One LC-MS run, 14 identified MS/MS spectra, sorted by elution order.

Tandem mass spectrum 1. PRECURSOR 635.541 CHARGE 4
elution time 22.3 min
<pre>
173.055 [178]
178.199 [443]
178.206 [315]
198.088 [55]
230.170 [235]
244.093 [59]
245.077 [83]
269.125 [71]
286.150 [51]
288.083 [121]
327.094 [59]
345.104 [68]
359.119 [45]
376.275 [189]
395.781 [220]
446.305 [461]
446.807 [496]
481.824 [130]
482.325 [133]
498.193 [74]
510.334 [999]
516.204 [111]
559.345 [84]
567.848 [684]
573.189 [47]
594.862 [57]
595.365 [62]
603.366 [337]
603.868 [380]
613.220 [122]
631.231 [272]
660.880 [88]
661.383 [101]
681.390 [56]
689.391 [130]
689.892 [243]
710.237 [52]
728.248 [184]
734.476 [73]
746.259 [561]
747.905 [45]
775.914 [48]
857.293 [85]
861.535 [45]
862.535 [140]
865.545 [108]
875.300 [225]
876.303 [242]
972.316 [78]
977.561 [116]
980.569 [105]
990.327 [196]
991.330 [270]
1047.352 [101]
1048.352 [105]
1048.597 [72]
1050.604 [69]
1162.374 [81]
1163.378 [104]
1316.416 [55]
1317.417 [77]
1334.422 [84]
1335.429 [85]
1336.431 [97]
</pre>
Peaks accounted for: 510.334 = y6 2+; 567.848 = y7 2+; 746.259 = b6; 446.807 = y4 2+ M+1; 446.305 = y4 2+; 603.868 = y8 2+ M+1; 603.366 = y8 2+; 631.231 = b5; 876.303 = b7 M+1; 230.170 = intact tag; 875.300 = b7; 395.781 = y3 2+; 990.327 = b8; 376.275 = y1; 728.248 = b6-H2O; 173.055 = internal-DG; 482.325 = y5 2+ M+1; 481.824 = y5 2+; 689.391 = y10 2+; 613.220 = b5-H2O; 288.083 = internal-DGD; 516.204 = b4; 1048.352 = b9 M+1; 1163.378 = b10 M+1; 661.383 = y9 2+ M+1; 1047.352 = b9; 1336.431 = b12 M+2; 660.880 = y9 2+; 1335.429 = b12 M+1; 857.293 = b7-H2O; 1334.422 = b12; 245.077 = internal-DE; 1162.374 = b10; 972.316 = b8-H2O; 1317.417 = b12-H2O M+1; 498.193 = b4-H2O; 269.125 = b2-NH3; 345.104 = internal-DGDG; 244.093 = internal-GDA; 1316.416 = b12-H2O; 286.150 = b2; 359.119 = internal-DGDA
Proposed peptide: ERDDDDEDGDGDADGATGK(+229.16)K(+229.16) (99%)

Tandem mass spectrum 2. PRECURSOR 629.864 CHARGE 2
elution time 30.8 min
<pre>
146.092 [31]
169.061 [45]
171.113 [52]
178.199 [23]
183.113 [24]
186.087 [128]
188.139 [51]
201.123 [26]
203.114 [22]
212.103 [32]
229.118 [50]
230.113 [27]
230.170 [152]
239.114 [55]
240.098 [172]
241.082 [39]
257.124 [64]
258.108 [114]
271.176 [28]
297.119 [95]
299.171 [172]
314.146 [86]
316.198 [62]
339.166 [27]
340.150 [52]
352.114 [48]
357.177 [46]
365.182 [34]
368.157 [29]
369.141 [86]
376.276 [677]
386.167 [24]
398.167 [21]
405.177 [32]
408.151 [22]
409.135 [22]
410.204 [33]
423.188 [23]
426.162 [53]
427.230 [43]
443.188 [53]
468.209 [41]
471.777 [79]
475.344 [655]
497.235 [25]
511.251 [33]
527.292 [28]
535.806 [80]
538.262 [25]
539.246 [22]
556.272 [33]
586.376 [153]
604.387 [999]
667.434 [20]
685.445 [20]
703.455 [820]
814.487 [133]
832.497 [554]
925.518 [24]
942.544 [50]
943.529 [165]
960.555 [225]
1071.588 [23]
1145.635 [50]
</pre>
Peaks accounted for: 604.387 = y3; 703.455 = y4; 376.276 = y1; 475.344 = y2; 832.497 = y5; 960.555 = y6; 299.171 = b3; 240.098 = internal-QE-H2O; 943.529 = y6-NH3; 586.376 = y3-H2O; 230.170 = intact tag; 814.487 = y5-H2O; 186.087 = internal-GQ; 258.108 = internal-QE; 314.146 = internal-GQQ; 535.806 = y7-H2O 2+; 471.777 = y6-H2O 2+; 257.124 = internal-QQ; 443.188 = internal-GQQE; 171.113 = b2; 942.544 = y6-H2O; 229.118 = internal-EV; 1145.635 = y8; 357.177 = internal-QEV; 427.230 = b4; 556.272 = b5; 410.204 = b4-NH3; 368.157 = internal-QQE-H2O; 271.176 = a3; 339.166 = internal-QEV-H2O; 230.113 = internal-QE-CO; 201.123 = internal-EV-CO; 538.262 = b5-H2O; 386.167 = internal-QQE; 1071.588 = y7-NH3; 539.246 = b5-NH3; 685.445 = y4-H2O
Proposed peptide: IGQQEVEVK(+229.16) (99%)

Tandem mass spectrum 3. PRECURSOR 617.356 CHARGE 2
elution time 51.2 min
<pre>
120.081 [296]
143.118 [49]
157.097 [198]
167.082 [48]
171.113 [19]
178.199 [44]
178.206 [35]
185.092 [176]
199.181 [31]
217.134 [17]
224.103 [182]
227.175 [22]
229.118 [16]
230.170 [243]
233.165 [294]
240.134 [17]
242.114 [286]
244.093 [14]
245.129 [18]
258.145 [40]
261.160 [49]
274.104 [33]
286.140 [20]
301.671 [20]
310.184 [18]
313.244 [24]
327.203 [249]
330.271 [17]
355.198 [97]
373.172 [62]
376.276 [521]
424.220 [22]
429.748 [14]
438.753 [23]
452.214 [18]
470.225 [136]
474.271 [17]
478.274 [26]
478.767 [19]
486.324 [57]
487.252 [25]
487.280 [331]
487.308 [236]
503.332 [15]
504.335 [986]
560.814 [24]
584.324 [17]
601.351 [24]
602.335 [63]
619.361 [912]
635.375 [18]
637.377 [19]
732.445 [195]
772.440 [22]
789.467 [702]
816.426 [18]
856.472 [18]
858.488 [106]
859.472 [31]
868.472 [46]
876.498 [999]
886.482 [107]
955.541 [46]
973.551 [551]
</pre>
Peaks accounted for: 876.498 = y6; 504.335 = y2; 619.361 = y3; 789.467 = y5; 973.551 = y7; 376.276 = y1; 487.280 = y7 2+; 120.081 = immonium F; 233.165 = a2; 242.114 = internal-PSG; 230.170 = intact tag; 487.308 = y2-NH3; 157.097 = internal-PS-CO; 732.445 = y4; 224.103 = internal-PSG-H2O; 185.092 = internal-PS; 470.225 = internal-PSGLD; 858.488 = y6-H2O; 355.198 = internal-PSGL; 602.335 = y3-NH3; 373.172 = internal-SGLD; 486.324 = y2-H2O; 261.160 = b2; 143.118 = internal-GL-CO; 167.082 = internal-PS-H2O; 955.541 = y7-H2O; 258.145 = internal-SGL; 859.472 = y6-NH3; 478.274 = y7-H2O 2+; 601.351 = y3-H2O; 560.814 = y8 2+; 438.753 = y6 2+; 772.440 = y5-NH3; 286.140 = internal-GLD; 478.767 = y7-NH3 2+; 171.113 = internal-GL; 245.129 = internal-FP; 217.134 = internal-FP-CO; 240.134 = internal-SGL-H2O; 229.118 = internal-LD; 429.748 = y6-H2O 2+; 244.093 = internal-DQ
Proposed peptide: LFPSGLDQK(+229.16) (99%)

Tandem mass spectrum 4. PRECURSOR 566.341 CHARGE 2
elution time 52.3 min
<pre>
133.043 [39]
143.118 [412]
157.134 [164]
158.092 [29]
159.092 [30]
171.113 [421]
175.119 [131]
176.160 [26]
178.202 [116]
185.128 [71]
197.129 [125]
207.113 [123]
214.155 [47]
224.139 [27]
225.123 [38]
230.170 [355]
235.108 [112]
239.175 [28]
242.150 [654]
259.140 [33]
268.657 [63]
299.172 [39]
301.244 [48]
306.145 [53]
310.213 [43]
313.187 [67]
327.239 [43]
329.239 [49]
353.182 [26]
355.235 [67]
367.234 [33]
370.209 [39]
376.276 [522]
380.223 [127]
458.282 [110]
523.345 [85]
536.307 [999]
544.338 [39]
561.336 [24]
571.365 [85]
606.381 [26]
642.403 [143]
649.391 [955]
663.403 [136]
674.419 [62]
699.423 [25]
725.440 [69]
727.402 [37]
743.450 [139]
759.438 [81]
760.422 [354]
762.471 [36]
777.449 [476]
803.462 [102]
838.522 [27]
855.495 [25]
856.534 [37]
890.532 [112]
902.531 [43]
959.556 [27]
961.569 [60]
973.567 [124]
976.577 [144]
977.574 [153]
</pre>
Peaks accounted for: 536.307 = y2; 649.391 = y3; 242.150 = b3; 376.276 = y1; 777.449 = y4; 171.113 = b2; 143.118 = a2; 230.170 = intact tag; 760.422 = y4-NH3; 157.134 = internal-IA-CO; 890.532 = y5; 759.438 = y4-H2O; 185.128 = internal-IA; 313.187 = internal-ALQ; 355.235 = b4; 961.569 = y6; 214.155 = a3; 327.239 = a4; 133.043 = immonium C(cam); 224.139 = b3-H2O
Proposed peptide: GIALQLC(+57.02)K(+229.16) (99%)

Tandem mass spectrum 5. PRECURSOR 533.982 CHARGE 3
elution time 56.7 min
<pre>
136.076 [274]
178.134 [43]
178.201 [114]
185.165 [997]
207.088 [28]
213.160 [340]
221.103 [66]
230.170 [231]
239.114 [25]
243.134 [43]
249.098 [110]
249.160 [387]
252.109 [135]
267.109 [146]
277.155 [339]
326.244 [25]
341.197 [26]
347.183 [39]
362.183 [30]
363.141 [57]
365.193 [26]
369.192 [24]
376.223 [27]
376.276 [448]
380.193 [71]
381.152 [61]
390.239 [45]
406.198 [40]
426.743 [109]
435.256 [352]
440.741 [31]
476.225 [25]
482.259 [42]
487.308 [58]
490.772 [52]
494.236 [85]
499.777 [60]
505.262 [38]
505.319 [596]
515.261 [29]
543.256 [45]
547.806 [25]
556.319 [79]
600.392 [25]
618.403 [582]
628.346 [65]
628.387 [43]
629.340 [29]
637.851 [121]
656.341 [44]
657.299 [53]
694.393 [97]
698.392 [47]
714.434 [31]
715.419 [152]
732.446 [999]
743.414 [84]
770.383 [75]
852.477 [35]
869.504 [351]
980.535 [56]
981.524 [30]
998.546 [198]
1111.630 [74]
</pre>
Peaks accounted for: 732.446 = y4; 185.165 = a2; 505.319 = y2; 618.403 = y3; 376.276 = y1; 249.160 = internal-LY-CO; 435.256 = y5 2+; 869.504 = y5; 213.160 = b2; 277.155 = internal-LY; 136.076 = immonium Y; 230.170 = intact tag; 998.546 = y6; 715.419 = y4-NH3; 267.109 = internal-EH; 252.109 = internal-HN; 637.851 = y8 2+; 249.098 = internal-EH-H2O; 426.743 = y5-NH3 2+; 694.393 = y9 2+; 494.236 = internal-LEHN; 556.319 = y7 2+; 1111.630 = y7; 380.193 = internal-LEH; 381.152 = internal-EHN; 499.777 = y6 2+; 487.308 = y2-H2O; 363.141 = internal-EHN-H2O; 980.535 = y6-H2O; 490.772 = y6-H2O 2+; 543.256 = internal-YLEH; 390.239 = internal-LYL; 243.134 = internal-LE; 406.198 = internal-YLE; 852.477 = y5-NH3; 714.434 = y4-H2O; 362.183 = internal-LEH-H2O; 981.524 = y6-NH3; 629.340 = y8-NH3 2+; 376.223 = internal-VLY; 365.193 = internal-HNL; 239.114 = internal-EH-CO; 547.806 = y7-NH3 2+; 326.244 = b3; 600.392 = y3-H2O
Proposed peptide: LVLYLEHNLEK(+229.16) (99%)

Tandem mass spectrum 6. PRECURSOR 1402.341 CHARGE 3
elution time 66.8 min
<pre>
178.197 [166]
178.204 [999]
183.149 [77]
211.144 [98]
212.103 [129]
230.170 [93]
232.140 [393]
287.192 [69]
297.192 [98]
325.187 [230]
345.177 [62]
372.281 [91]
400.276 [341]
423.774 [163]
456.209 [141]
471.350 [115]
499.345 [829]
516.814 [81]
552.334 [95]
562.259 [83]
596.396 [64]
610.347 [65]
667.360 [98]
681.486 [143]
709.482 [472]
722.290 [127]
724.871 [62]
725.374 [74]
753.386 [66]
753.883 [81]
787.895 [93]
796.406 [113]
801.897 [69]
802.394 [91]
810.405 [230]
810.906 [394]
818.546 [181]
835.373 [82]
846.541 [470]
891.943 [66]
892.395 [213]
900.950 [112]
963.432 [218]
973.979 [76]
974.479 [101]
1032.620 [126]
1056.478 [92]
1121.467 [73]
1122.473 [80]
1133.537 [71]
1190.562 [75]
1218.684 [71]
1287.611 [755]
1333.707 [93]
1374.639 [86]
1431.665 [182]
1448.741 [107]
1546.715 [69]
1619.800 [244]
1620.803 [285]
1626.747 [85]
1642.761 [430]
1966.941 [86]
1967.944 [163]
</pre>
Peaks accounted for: 499.345 = b3; 1287.611 = y13; 709.482 = b5; 846.541 = b6; 1642.761 = y17; 810.906 = b13 2+ M+1; 232.140 = y2; 400.276 = b2; 1620.803 = b13 M+1; 1619.800 = b13; 325.187 = internal-PLN; 810.405 = b13 2+; 963.432 = y9; 892.395 = y8; 1431.665 = y15; 818.546 = a6; 1967.944 = y20 M+1; 423.774 = b6 2+; 681.486 = a5; 456.209 = internal-PTEQ; 212.103 = internal-NP; 722.290 = y6; 1032.620 = b7; 471.350 = a3; 900.950 = b15-NH3 2+; 1448.741 = b11; 974.479 = b16 2+ M+1; 667.360 = b10 2+; 211.144 = internal-PL; 552.334 = b8 2+; 230.170 = intact tag; 1333.707 = b10; 802.394 = b13-NH3 2+ M+1; 372.281 = a2; 1966.941 = y20; 1374.639 = y14; 562.259 = y5; 835.373 = y7; 753.883 = b12 2+ M+1; 516.814 = b7 2+; 183.149 = internal-PL-CO; 973.979 = b16 2+; 1190.562 = y12; 725.374 = b11 2+ M+1; 1133.537 = y11; 1218.684 = b9; 287.192 = b1; 801.897 = b13-NH3 2+; 753.386 = b12 2+; 596.396 = b4; 724.871 = b11 2+
Proposed peptide: (+229.16)-GLVPLHWADDDGNPTEQYPLNPNGSPGGIAGIC(+57.02)SQDGR picked at isotope +1 (98%)

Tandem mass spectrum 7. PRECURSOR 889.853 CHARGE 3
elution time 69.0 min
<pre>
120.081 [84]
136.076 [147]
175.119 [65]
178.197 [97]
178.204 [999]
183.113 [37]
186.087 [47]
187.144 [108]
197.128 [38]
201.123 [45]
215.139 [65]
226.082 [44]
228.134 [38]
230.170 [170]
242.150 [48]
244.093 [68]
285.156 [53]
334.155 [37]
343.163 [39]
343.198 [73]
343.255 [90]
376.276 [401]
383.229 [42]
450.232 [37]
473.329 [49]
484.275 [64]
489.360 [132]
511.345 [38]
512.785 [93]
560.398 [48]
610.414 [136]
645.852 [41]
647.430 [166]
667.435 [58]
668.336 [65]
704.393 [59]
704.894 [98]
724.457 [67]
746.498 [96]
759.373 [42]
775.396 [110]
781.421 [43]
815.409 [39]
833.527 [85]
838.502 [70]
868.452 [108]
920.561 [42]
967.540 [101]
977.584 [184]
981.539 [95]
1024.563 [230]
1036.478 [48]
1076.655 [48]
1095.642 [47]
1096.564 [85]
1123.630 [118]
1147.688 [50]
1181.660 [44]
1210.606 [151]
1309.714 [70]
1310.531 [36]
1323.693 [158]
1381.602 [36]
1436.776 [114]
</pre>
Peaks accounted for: 376.276 = y1; 1024.563 = b9; 977.584 = y8; 230.170 = intact tag; 647.430 = y4; 610.414 = b4; 489.360 = y2; 1123.630 = b10; 967.540 = b8; 746.498 = y5; 343.255 = b1; 833.527 = y6; 838.502 = b7; 724.457 = b6; 667.435 = b5; 285.156 = internal-VGQ; 1147.688 = y10; 1076.655 = y9; 560.398 = y3; 1095.642 = a10; 920.561 = y7; 343.163 = internal-EGVG; 511.345 = b3; 228.134 = internal-AVG
Proposed peptide: (+229.16)-LPAVGGNEGVGQVIAVGSSVSALK(+229.16) (99%)

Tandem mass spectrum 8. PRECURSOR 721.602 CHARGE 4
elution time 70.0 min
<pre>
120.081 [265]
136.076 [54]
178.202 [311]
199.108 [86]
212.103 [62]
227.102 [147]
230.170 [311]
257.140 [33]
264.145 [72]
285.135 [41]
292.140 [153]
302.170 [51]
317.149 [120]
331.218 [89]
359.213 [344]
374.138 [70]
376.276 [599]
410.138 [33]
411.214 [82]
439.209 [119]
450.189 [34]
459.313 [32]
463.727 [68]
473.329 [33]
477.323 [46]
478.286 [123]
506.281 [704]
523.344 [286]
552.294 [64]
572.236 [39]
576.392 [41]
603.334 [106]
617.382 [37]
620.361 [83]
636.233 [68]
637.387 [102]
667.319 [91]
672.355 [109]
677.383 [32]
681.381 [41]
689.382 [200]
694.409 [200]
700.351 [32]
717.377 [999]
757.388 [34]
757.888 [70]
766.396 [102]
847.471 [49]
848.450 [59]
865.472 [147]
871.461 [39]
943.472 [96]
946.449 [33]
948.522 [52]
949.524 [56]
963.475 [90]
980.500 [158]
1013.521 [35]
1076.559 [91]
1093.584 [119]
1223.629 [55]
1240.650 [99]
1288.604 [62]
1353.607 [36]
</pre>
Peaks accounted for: 717.377 = b4; 506.281 = b2; 376.276 = y1; 359.213 = b1; 230.170 = intact tag; 523.344 = y2; 120.081 = immonium F; 689.382 = a4; 694.409 = y4; 980.500 = y7; 292.140 = internal-PGH; 227.102 = internal-PE; 865.472 = y6; 478.286 = a2; 439.209 = internal-PGHF; 1093.584 = y8; 603.334 = b3; 637.387 = y3; 766.396 = y12 2+; 1240.650 = y9; 943.472 = b6; 667.319 = internal-PGHFLN(+0.98); 1076.559 = y8-NH3; 963.475 = y7-NH3; 331.218 = a1; 199.108 = internal-PE-CO; 620.361 = y3-NH3; 757.888 = y12-NH3 2+; 374.138 = internal-PEM(+15.99); 636.233 = internal-PEM(+15.99)FD; 552.294 = internal-PGHFL; 1288.604 = b9-CH4SO; 212.103 = internal-PN; 848.450 = y6-NH3; 1223.629 = y9-NH3; 285.135 = internal-HF; 410.138 = internal-M(+15.99)FD; 257.140 = internal-HF-CO; 677.383 = y4-NH3; 700.351 = b4-NH3
Proposed peptide: (+229.16)-EFPNPEM(+15.99)FDPGHFLN(+0.98)GNGNFK(+229.16) (85%) / (+229.16)-EFPNPEM(+15.99)FDPGHFLNGN(+0.98)GNFK(+229.16) (10%)
The site of the modification is ambiguous.

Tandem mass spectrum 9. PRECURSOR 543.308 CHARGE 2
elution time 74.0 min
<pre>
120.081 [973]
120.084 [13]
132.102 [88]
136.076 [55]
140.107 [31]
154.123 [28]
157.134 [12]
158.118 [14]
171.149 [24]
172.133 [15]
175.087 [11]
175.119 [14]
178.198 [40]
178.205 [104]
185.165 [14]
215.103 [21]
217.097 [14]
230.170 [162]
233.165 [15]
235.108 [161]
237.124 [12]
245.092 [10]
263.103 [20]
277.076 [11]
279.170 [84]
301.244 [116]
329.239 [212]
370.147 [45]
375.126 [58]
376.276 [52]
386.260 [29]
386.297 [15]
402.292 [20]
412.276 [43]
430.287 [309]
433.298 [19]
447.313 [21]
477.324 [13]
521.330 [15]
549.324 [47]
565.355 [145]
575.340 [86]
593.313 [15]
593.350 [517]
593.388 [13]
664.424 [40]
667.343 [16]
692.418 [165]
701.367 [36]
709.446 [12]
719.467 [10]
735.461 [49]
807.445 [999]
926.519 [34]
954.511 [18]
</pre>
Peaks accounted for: 807.445 = b5; 120.081 = immonium F; 593.350 = b3; 430.287 = b2; 329.239 = b1; 692.418 = b4; 230.170 = intact tag; 235.108 = internal-DF-CO; 565.355 = a3; 301.244 = a1; 132.102 = y1; 575.340 = b3-H2O; 279.170 = y2; 136.076 = immonium Y; 412.276 = b2-H2O; 664.424 = a4; 926.519 = a6; 215.103 = internal-VD; 263.103 = internal-DF; 402.292 = a2; 954.511 = b6
Proposed peptide: (+229.16)-VTYVDFL (98%)

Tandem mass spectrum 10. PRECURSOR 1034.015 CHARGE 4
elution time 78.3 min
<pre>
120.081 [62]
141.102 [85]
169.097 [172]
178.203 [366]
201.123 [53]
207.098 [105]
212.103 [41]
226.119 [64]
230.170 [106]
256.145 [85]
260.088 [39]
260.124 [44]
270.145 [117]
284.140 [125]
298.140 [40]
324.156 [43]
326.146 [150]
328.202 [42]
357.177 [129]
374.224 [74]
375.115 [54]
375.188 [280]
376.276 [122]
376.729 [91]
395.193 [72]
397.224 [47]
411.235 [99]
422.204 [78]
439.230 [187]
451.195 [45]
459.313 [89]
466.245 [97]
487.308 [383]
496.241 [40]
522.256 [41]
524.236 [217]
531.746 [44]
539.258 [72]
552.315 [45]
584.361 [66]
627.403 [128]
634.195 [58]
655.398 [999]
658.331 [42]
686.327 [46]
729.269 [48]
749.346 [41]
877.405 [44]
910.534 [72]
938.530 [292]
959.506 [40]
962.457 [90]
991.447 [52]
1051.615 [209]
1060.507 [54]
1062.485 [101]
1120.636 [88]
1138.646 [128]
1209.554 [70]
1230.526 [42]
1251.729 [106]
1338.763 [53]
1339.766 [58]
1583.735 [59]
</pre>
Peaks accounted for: 655.398 = b5; 487.308 = b3; 938.530 = b7; 375.188 = y4; 524.236 = internal-PPEAE; 1051.615 = b8; 439.230 = internal-PGGNL; 169.097 = internal-PA; 326.146 = internal-PGGN; 357.177 = y4-H2O; 1138.646 = b9; 627.403 = a5; 284.140 = internal-PW; 270.145 = internal-PAT; 1251.729 = b10; 230.170 = intact tag; 207.098 = y2; 459.313 = a3; 1120.636 = b9-H2O; 141.102 = internal-PA-CO; 256.145 = internal-PW-CO; 374.224 = b2; 539.258 = internal-PQGANA; 395.193 = internal-PPEA; 910.534 = a7; 584.361 = b4; 226.119 = internal-PQ; 120.081 = immonium F; 1583.735 = y16; 1339.766 = b11 M+1; 1060.507 = y11; 375.115 = internal-SGDD; 1338.763 = b11; 201.123 = internal-LS; 397.224 = internal-PWL; 260.124 = y3-H2O; 324.156 = internal-PPE; 212.103 = internal-PGG; 522.256 = y5; 298.140 = internal-PEA; 260.088 = internal-SGD
Proposed peptide: (+229.16)-SGLPAPWLSLSGDDSGDLLPGGNLPPEAEPQGANAFPATS picked at isotope +1 (90%)

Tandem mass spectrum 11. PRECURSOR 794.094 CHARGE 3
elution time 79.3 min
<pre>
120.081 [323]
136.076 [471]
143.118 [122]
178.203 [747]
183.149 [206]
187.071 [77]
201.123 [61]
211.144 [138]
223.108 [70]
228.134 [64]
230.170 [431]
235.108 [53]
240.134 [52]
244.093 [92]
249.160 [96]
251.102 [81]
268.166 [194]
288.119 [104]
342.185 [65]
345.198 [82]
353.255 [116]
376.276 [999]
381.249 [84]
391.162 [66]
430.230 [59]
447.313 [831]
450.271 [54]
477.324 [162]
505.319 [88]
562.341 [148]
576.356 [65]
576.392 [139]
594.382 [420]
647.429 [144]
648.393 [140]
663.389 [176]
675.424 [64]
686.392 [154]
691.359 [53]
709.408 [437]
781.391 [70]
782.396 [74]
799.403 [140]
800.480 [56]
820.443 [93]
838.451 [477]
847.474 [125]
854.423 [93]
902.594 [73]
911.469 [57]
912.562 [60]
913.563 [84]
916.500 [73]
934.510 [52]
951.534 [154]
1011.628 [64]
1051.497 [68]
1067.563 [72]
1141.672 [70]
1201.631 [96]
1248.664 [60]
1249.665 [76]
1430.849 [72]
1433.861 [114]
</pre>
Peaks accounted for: 376.276 = y1; 447.313 = y2; 838.451 = y5; 136.076 = immonium Y; 709.408 = y4; 230.170 = intact tag; 594.382 = y3; 120.081 = immonium F; 183.149 = internal-PI-CO; 268.166 = internal-PLG; 951.534 = y6; 799.403 = b8; 211.144 = internal-PI; 143.118 = a2; 288.119 = internal-GET; 1201.631 = y8; 820.443 = y5-H2O; 381.249 = internal-PLGI; 251.102 = internal-SY; 187.071 = internal-GE; 1249.665 = b13-H2O M+1; 781.391 = b8-H2O; 223.108 = internal-SY-CO; 342.185 = internal-PIM; 228.134 = b3; 201.123 = internal-IS; 1248.664 = b13-H2O; 934.510 = y6-NH3
Proposed peptide: GIGETPIMPLGISYIEDFAK(+229.16) (90%)

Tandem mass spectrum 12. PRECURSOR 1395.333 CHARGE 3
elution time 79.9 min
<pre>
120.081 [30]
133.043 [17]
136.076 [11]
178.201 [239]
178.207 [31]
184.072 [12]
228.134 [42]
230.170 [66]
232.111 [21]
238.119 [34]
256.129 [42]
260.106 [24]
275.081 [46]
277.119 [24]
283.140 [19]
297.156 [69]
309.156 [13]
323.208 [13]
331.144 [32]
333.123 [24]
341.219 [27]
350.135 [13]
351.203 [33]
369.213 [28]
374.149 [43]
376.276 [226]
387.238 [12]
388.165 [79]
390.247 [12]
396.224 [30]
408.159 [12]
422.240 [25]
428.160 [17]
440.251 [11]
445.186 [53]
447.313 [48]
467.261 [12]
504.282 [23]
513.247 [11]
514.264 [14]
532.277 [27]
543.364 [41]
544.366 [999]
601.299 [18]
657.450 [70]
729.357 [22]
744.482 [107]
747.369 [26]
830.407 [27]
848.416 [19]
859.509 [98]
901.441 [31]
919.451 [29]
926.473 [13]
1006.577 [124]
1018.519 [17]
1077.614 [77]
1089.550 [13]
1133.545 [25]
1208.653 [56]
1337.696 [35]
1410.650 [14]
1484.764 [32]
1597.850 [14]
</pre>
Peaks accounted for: 544.366 = y3; 376.276 = y1; 1006.577 = y7; 744.482 = y5; 859.509 = y6; 388.165 = b3; 1077.614 = y8; 657.450 = y4; 230.170 = intact tag; 1208.653 = y9; 445.186 = internal-NC(+57.02)VA; 447.313 = y2; 275.081 = internal-NC(+57.02); 374.149 = internal-NC(+57.02)V; 228.134 = b2; 256.129 = internal-PGT; 1337.696 = y10; 238.119 = internal-PGT-H2O; 1484.764 = y11; 331.144 = internal-C(+57.02)VA; 120.081 = immonium F; 369.213 = internal-PGTI; 532.277 = internal-PGTIY; 333.123 = internal-M(+15.99)GQ; 260.106 = internal-C(+57.02)V; 277.119 = internal-FE; 232.111 = internal-C(+57.02)V-CO; 133.043 = immonium C(cam); 1597.850 = y12; 350.135 = internal-YGE; 926.473 = b9; 1089.550 = b10; 408.159 = internal-FEM; 136.076 = immonium Y
Proposed peptide: INC(+57.02)VAPGTIYSQTAVDNYGEM(+15.99)GQTLFEMAFDSIPAK(+229.16) (90%)

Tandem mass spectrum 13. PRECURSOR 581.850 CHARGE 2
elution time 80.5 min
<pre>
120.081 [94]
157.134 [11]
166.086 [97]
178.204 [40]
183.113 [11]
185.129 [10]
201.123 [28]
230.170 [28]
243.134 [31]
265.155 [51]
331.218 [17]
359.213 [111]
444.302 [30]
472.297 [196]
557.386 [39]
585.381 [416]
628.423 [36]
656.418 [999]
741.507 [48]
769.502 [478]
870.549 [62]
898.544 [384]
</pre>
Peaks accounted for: 656.418 = b4; 769.502 = b5; 585.381 = b3; 898.544 = b6; 472.297 = b2; 359.213 = b1; 166.086 = y1; 120.081 = immonium F; 870.549 = a6; 265.155 = y2; 741.507 = a5; 557.386 = a3; 628.423 = a4; 243.134 = internal-LE; 444.302 = a2; 230.170 = intact tag; 331.218 = a1; 157.134 = internal-LA-CO; 185.129 = internal-LA
Proposed peptide: (+229.16)-ELLALEVF (99%)

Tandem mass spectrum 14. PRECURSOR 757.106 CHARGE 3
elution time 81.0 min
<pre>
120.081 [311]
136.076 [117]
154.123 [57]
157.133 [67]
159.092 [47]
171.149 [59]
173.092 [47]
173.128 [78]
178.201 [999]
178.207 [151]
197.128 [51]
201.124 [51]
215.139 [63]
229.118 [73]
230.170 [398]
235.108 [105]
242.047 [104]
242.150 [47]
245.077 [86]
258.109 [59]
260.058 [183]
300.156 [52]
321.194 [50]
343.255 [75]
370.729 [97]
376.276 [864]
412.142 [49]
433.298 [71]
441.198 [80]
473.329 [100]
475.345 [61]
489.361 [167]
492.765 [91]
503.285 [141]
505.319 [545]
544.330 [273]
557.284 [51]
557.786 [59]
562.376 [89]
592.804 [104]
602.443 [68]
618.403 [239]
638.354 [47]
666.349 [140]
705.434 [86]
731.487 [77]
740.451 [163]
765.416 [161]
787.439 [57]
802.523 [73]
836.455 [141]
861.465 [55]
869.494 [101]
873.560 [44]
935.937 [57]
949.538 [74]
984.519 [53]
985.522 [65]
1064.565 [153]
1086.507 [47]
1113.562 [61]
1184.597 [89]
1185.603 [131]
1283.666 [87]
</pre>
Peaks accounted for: 376.276 = y1; 505.319 = y2; 230.170 = intact tag; 544.330 = b3; 618.403 = y3; 740.451 = b5; 869.494 = b6; 1184.597 = b9; 1283.666 = b10; 441.198 = internal-PVED; 731.487 = y4; 802.523 = y5; 985.522 = b7 M+1; 1113.562 = b8; 984.519 = b7; 300.156 = internal-EAV; 873.560 = y6
Proposed peptide: (+229.16)-SLNPVEDEAVIAALLEK(+229.16) (99%)

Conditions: This sample is of Mus musculus origin. Experimental condition: run type: fraction series; material: liver; genotype: Hlcs floxed; time: 24 h fasted; tmt mix: eGFP-injected control and iCre-injected Hlcs liver knockout; fraction: 4. The sample was digested using trypsin. Tandem mass spectra were obtained on Orbitrap Fusion Lumos by means of HCD fragmentation.